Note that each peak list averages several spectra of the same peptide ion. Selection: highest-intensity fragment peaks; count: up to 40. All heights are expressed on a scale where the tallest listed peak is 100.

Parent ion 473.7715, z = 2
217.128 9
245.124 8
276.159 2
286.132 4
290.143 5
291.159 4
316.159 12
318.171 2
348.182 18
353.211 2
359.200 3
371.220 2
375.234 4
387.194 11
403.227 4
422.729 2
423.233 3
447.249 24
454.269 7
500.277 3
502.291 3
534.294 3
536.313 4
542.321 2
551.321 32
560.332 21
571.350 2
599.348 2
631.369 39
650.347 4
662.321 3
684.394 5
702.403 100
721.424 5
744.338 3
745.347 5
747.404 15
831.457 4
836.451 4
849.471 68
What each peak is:
ion	m/z
y3+ +GSK	291.159
y4+ +G	348.182
y5+ +V	447.249
y6+ +I	560.332
y7+ +A	631.369
y8+ +A	702.403
y9+ +F	849.471
b2+ +PF	245.124
b3+ +A	316.159
b4+ +A	387.194
b5+ +I	500.277
b6+ +V	599.348
y6-H2O+	542.321
y8-H2O+	684.394
y9-H2O+	831.457
a2+	217.128
a4+	359.200
a6+	571.350
FAA internal	290.143
FAAI internal	403.227
Ranking: {"PFAAIVGGSK": 0.99}
Molecular formula: C44H71N11O12 | Matched intensity: 76%

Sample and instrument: Material from Zea mays was analysed. Fragmented by CID.